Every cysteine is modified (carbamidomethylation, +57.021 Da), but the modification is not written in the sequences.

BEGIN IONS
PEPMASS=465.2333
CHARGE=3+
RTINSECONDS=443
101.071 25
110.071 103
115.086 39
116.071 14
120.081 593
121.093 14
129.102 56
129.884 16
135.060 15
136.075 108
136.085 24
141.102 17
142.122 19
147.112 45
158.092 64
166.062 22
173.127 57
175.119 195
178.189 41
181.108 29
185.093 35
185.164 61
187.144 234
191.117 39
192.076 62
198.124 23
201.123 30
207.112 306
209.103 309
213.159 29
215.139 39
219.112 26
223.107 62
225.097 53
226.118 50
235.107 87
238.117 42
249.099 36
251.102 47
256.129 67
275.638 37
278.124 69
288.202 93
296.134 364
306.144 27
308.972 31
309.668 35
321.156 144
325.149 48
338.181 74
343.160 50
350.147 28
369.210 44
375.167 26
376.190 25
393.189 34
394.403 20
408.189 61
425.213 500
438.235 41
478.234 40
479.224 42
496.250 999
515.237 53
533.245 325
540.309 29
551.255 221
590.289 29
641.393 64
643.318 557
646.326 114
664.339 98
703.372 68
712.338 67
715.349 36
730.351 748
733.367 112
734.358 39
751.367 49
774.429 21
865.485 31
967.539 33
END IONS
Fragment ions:
  175.119 y1 +R
  338.181 y2 +Y
  425.213 y3 +S
  496.250 y4 +A
  643.318 y5 +F
  730.351 y6 +S
  209.103 b2 +AH
  296.134 b3 +S
  393.189 b4 +P
  551.255 b6 +AS
  664.339 b7 +L
  751.367 b8 +S
  376.190 b8(2+)
  158.092 y1-17
  321.156 y2-17
  408.189 y3-17
  479.224 y4-17
  712.338 y6-18
  278.124 b3-18
  533.245 b6-18
  646.326 b7-18
  733.367 b8-18
  181.108 a2
  173.127 internal-SL-28
  185.093 internal-SP
  191.117 internal-FA-28
  201.123 internal-SL
  207.112 internal-SF-28
  219.112 internal-FA
  223.107 internal-SY-28
  225.097 internal-HS
  235.107 internal-SF
  238.117 internal-SPA-18
  251.102 internal-SY
  256.129 internal-SPA
  306.144 internal-SFA
  343.160 internal-SPAS
  369.210 internal-PASL
  110.071 H immonium
  120.081 F immonium
  136.075 Y immonium
Sequences that fit:
1. AHSPASLSFASYR, firm
PTMs: none | Molecular formula: C62H92N18O19 | Monoisotopic mass: 1392.6786 Da | Explained intensity: 81% | Measured neutral mass: 1392.678 Da

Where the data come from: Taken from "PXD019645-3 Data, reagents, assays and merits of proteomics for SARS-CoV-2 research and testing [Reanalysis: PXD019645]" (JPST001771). The sample: material: cells. The protease here was trypsin. For these measurements the instrument was Orbitrap Fusion Lumos.